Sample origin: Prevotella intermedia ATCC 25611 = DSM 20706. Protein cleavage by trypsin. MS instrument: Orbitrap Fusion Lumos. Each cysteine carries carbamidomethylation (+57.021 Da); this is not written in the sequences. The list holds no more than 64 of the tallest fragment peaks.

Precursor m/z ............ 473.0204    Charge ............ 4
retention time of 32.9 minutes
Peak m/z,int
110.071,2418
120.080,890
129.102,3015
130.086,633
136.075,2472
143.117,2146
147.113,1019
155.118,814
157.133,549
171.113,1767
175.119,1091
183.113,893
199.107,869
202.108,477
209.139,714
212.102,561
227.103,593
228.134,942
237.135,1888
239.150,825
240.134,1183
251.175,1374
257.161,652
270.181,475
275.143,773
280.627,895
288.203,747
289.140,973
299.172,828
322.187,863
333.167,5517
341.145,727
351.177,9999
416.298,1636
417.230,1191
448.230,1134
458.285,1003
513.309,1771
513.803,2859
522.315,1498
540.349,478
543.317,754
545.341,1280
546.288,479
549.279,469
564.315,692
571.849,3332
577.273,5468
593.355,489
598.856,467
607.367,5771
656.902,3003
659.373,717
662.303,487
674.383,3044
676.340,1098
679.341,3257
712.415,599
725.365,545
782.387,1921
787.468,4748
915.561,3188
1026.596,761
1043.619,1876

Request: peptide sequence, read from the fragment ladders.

The 4+ precursor ion, m/z 473.0204, has neutral mass 1888.052 Da.

y series, read from the C-terminus, beginning at water plus a proton (19.018):
y1 147.113: +128.095 = K
y3 416.298: +269.185 = a gap that fits L/I + R (order open)
y4 545.341: +129.043 = E
y5 674.383: +129.042 = E
y6 787.468: +113.085 = L/I
y7 915.561: +128.093 = K
y8 1043.619: +128.058 = Q
Whole peptide (MH+) minus the last y ion: 845.44 = a gap that this step does not resolve

b series, N-terminal end first, starting from the mass of a proton (1.007):
b2 237.135: +236.128 = a gap that fits H + V (order open)
b3 351.177: +114.042 = N
b4 448.230: +97.053 = P
b5 577.273: +129.043 = E
b6 676.340: +99.067 = V

b 676.340 plus y 1043.619 differs from the neutral mass plus two protons by 170.11 = a gap that fits A + V, or G + L/I (order open)

Combined: [236.128 Da]NPEV[170.11 Da]QKLEE[269.185 Da]K. These steps give only the mass of each gap. Each L may be isoleucine.

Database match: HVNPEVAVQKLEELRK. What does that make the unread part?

236.128: HV, 236.127 by calculation
170.11: AV, 170.106 by calculation
269.185: LR, 269.185 by calculation
Peptide mass: 1888.053 Da (calculated).

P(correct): 99%
Fragment ions: 147.113 y1; 416.298 y3; 545.341 y4; 674.383 y5; 787.468 y6; 915.561 y7; 458.285 y7++; 1043.619 y8; 522.315 y8++; 571.849 y9++; 607.367 y10++; 656.902 y11++; 237.135 b2; 351.177 b3; 448.230 b4; 577.273 b5; 289.140 b5++; 676.340 b6; 129.102 y1-H2O; 130.086 y1-NH3; 1026.596 y8-NH3; 513.309 y8-H2O++; 513.803 y8-NH3++; 598.856 y10-NH3++; 712.415 y12-H2O++; 333.167 b3-H2O; 280.627 b5-NH3++; 209.139 a2; 549.279 a5; 143.117 int VA-CO; 171.113 int VA; 199.107 int PE-CO; 212.102 int NP; 227.103 int PE; 228.134 int VQ; 257.161 int QK; 270.181 int VAV; 299.172 int AVQ; 341.145 int NPE; 110.071 immonium H